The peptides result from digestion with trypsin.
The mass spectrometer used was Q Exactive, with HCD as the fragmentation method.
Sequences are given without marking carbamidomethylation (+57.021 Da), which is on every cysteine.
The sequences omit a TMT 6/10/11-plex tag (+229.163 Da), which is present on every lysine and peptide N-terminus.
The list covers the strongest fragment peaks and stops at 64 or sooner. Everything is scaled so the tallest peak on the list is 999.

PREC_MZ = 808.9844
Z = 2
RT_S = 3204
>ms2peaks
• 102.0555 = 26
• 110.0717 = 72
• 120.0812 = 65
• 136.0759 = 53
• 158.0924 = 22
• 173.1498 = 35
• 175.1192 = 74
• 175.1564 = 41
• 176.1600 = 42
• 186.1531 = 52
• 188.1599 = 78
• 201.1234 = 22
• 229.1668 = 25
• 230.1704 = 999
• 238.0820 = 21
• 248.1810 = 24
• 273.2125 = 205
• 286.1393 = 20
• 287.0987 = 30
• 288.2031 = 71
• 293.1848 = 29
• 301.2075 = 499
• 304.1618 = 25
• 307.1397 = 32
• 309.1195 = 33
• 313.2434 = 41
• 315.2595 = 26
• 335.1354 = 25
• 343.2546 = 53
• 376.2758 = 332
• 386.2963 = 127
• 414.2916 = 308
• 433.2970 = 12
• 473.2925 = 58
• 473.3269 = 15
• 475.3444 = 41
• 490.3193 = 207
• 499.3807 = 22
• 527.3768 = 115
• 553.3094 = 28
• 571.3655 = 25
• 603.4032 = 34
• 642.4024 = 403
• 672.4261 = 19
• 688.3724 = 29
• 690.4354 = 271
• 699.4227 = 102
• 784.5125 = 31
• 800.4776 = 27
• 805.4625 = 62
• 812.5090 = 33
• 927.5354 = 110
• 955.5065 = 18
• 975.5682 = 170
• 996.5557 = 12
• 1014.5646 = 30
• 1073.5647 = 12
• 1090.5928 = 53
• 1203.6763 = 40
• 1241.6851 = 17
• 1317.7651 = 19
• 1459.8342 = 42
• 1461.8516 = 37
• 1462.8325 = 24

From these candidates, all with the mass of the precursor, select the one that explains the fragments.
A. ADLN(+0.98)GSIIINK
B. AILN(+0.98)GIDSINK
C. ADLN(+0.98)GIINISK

B. Matched b and y ions: 6 for A, 17 for B and 5 for C.

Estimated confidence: very high, 99%
What each peak is: 201.1234 is int(SI) | 230.1704 is whole tag | 273.2125 is a1 | 286.1393 is int(LN(+0.98)G) | 301.2075 is b1 | 376.2758 is y1 | 386.2963 is a2 | 414.2916 is b2 | 473.2925 is y2-NH3 | 490.3193 is y2 | 499.3807 is a3 | 527.3768 is b3 | 603.4032 is y3 | 642.4024 is b4 | 672.4261 is y4-H2O | 690.4354 is y4 | 699.4227 is b5 | 784.5125 is a6 | 800.4776 is parent-NH3++ | 805.4625 is y5 | 812.5090 is b6 | 927.5354 is b7 | 975.5682 is y7 | 996.5557 is b8-H2O | 1014.5646 is b8 | 1073.5647 is y8-NH3 | 1090.5928 is y8 | 1203.6763 is y9 | 1241.6851 is b10